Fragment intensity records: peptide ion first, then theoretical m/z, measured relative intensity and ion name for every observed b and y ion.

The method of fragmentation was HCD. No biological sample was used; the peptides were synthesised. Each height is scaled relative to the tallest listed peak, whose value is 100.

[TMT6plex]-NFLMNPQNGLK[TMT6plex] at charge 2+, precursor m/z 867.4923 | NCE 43
344.213 (100.0) b1
376.276 (46.0) y1
489.360 (8.0) y2
491.282 (82.0) b2
546.381 (17.0) y3
604.366 (49.0) b3
660.424 (12.0) y4
735.406 (15.0) b4
788.483 (2.0) y5
849.449 (15.0) b5
885.536 (15.0) y6
999.578 (2.0) y7
1130.619 (1.0) y8

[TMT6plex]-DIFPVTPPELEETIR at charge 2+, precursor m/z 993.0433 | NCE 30
175.119 (13.0) y1
288.203 (3.0) y2
345.197 (61.0) b1
389.251 (9.0) y3
458.281 (75.0) b2
518.293 (11.0) y4
542.288 (6.0) y9++
605.350 (100.0) b3
647.336 (1.0) y5
690.872 (1.0) y12++
702.402 (6.0) b4
760.420 (7.0) y6
764.406 (1.0) y13++
801.471 (15.0) b5
902.518 (23.0) b6
986.515 (3.0) y8
1083.568 (27.0) y9
1184.616 (7.0) y10
1225.667 (1.0) b9
1283.684 (3.0) y11
1380.737 (37.0) y12
1527.805 (10.0) y13
1640.889 (4.0) y14

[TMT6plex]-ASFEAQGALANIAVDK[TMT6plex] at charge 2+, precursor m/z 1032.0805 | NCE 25
301.207 (15.0) b1
376.276 (100.0) y1
388.239 (10.0) b2
491.303 (31.0) y2
535.308 (11.0) b3
590.371 (17.0) y3
661.408 (28.0) y4
664.350 (29.0) b4
735.387 (17.0) b5
774.492 (8.0) y5
863.446 (25.0) b6
888.535 (16.0) y6
920.468 (8.0) b7
959.572 (21.0) y7
991.505 (18.0) b8
1072.656 (11.0) y8
1104.589 (14.0) b9
1143.693 (5.0) y9
1175.626 (9.0) b10
1200.715 (14.0) y10
1289.669 (4.0) b11
1328.774 (5.0) y11
1399.811 (6.0) y12
1402.753 (5.0) b12
1473.790 (2.0) b13
1528.853 (1.0) y13
1572.858 (2.0) b14
1687.885 (3.0) b15

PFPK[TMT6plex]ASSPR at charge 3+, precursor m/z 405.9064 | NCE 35
175.119 (7.0) y1
245.128 (5.0) b2
272.172 (2.0) y2
342.181 (2.0) b3
359.204 (2.0) y3
437.769 (10.0) y6++
446.236 (3.0) y4
486.295 (100.0) y7++
517.273 (6.0) y5
559.830 (10.0) y8++

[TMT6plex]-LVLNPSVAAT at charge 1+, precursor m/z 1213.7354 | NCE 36
343.254 (89.0) b1
442.323 (100.0) b2
555.407 (63.0) b3
669.450 (74.0) b4
766.502 (6.0) b5
853.534 (19.0) b6
952.603 (9.0) b7
1023.640 (6.0) b8

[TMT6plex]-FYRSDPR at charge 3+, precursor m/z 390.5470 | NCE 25
175.119 (7.0) y1
272.172 (53.0) y2
348.705 (2.0) b3++
377.239 (1.0) b1
392.221 (1.0) b4++
449.735 (100.0) b5++

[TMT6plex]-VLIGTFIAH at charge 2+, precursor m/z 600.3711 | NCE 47
156.077 (100.0) y1
227.114 (23.0) y2
329.239 (51.0) b1
442.323 (56.0) b2
555.407 (24.0) b3
612.428 (30.0) b4
713.476 (27.0) b5
860.544 (4.0) b6